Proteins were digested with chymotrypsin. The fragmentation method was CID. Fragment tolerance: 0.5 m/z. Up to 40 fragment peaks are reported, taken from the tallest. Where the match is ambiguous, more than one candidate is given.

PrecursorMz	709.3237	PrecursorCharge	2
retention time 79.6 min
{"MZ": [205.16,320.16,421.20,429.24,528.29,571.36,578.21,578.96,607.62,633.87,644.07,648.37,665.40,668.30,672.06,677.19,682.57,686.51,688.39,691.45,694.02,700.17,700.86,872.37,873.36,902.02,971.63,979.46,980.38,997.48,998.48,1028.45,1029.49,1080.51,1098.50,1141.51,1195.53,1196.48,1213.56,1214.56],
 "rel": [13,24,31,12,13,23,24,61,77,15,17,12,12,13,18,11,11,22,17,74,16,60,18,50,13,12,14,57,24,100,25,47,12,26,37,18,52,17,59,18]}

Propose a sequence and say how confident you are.
EFLGVNHAETDW [very high, 99%]

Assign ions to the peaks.
y1 (205.16), y2 (320.16), y3 (421.20), y7 (872.37), y8 (971.63), y9 (1028.45), y10 (1141.51), y10++ (571.36), b9 (997.48), b10 (1098.50), b11 (1213.56), b11++ (607.62), b4-H2O (429.24), b5-H2O (528.29), b9-H2O (979.46), b10-H2O (1080.51), b11-H2O (1195.53), prec-H2O++ (700.17), y7 isotope (873.36), b9-H2O isotope (980.38), b9 isotope (998.48), y9 isotope (1029.49), b11-H2O isotope (1196.48), b11 isotope (1214.56)

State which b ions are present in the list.
b9, b10 and b11.

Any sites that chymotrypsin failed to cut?
2 (after F2 and L3).